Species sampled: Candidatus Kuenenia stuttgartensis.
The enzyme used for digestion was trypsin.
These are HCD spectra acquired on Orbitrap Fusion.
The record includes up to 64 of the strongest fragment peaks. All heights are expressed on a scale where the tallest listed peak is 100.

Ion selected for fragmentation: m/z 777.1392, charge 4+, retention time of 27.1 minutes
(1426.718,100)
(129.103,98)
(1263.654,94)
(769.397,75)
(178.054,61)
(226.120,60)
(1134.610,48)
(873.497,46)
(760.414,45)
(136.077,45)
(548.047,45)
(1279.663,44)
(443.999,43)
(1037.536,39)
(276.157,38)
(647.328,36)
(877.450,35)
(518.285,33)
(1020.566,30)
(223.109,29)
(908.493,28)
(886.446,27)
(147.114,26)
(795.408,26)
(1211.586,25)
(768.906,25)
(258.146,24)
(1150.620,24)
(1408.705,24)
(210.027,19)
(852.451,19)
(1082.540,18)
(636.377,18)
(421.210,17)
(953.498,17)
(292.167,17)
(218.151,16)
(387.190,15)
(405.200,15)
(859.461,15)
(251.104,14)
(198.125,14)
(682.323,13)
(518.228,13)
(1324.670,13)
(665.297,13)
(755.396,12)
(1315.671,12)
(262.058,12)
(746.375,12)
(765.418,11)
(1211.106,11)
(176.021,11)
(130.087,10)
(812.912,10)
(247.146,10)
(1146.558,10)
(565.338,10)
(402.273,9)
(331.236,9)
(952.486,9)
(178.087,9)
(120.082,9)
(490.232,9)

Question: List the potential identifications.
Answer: YSPQPIKEDYLFDGKIEETSEAYAIAK (99%)

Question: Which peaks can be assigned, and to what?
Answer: 129.103 is y1-18, 136.077 is immonium Y, 877.450 is y23^3, 223.109 is a2, 886.446 is y16^2, 147.114 is y1, 1211.586 is y11, 852.451 is y8, 1082.540 is y10, 636.377 is y6, 953.498 is y9, 218.151 is y2, 251.104 is b2, 1324.670 is y12, 755.396 is y14^2, 1315.671 is y23^2, 746.375 is int(PIKEDY), 765.418 is y7, 130.087 is y1-17, 812.912 is y15^2, 1146.558 is y20^2, 565.338 is y5, 402.273 is y4, 331.236 is y3, 952.486 is y25^3, 120.082 is immonium F
Looks chimeric with: KYENFIIELEEK (2+, m/z 777.91): 276.157 is y2, 292.167 is b2, 405.200 is y3, 421.210 is b3, 518.285 is y4, 647.328 is y5, 682.323 is b5, 760.414 is y6, 795.408 is b6, 873.497 is y7, 908.493 is b7, 1020.566 is y8, 1037.536 is b8, 1134.610 is y9, 1150.620 is b9, 1263.654 is y10, 1279.663 is b10, 1408.705 is b11, 1426.718 is y11